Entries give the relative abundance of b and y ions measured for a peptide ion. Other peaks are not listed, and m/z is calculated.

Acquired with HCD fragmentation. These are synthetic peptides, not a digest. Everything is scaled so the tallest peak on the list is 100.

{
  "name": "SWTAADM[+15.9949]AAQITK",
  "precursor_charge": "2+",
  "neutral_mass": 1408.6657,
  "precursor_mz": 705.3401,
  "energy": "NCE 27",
  "ions": [[1136.56, 100, "y11"], [274.12, 86, "b2"], [1035.51, 73, "y10"], [964.48, 73, "y9"], [893.44, 59, "y8"], [568.78, 32, "y11²⁺"], [248.16, 26, "y2"], [375.17, 20, "b3"], [361.24, 17, "y3"], [560.34, 15, "y5"], [778.41, 14, "y7"], [631.38, 13, "y6"], [147.11, 13, "y1"], [489.30, 13, "y4"], [482.74, 9, "y9²⁺"], [518.26, 8, "y10²⁺"], [446.20, 7, "b4"], [389.71, 5, "y7²⁺"]]
}

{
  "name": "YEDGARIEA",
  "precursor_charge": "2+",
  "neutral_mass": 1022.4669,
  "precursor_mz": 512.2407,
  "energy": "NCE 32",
  "ions": [[731.37, 100, "y7"], [616.34, 46, "y6"], [860.41, 34, "y8"], [293.11, 23, "b2"], [488.28, 4, "y4"], [559.32, 4, "y5"], [408.14, 3, "b3"], [692.30, 3, "b6"], [805.38, 1, "b7"], [934.43, 1, "b8"], [467.72, 1, "b8²⁺"], [346.65, 1, "b6²⁺"], [219.10, 1, "y2"], [332.18, 1, "y3"], [465.16, 1, "b4"], [430.71, 1, "y8²⁺"]]
}

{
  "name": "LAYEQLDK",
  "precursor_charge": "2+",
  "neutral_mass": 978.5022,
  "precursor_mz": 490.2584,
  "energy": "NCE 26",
  "ions": [[795.39, 100, "y6"], [866.43, 47, "y7"], [185.13, 32, "b2"], [632.33, 16, "y5"], [398.20, 13, "y6²⁺"], [503.28, 10, "y4"], [375.22, 5, "y3"], [262.14, 4, "y2"], [147.11, 2, "y1"], [605.29, 2, "b5"], [348.19, 2, "b3"], [477.23, 1, "b4"], [433.72, 1, "y7²⁺"], [833.40, 1, "b7"], [718.38, 1, "b6"]]
}

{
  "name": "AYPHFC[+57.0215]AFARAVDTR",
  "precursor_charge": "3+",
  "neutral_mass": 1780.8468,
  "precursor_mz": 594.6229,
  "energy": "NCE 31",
  "ions": [[276.17, 100, "y2"], [774.38, 57, "y13²⁺"], [657.32, 51, "y11²⁺"], [725.85, 23, "y12²⁺"], [583.79, 13, "y10²⁺"], [753.85, 9, "b13²⁺"], [175.12, 4, "y1"], [503.78, 1, "y9²⁺"], [469.22, 1, "b4"], [561.30, 1, "y5"], [490.26, 1, "y4"]]
}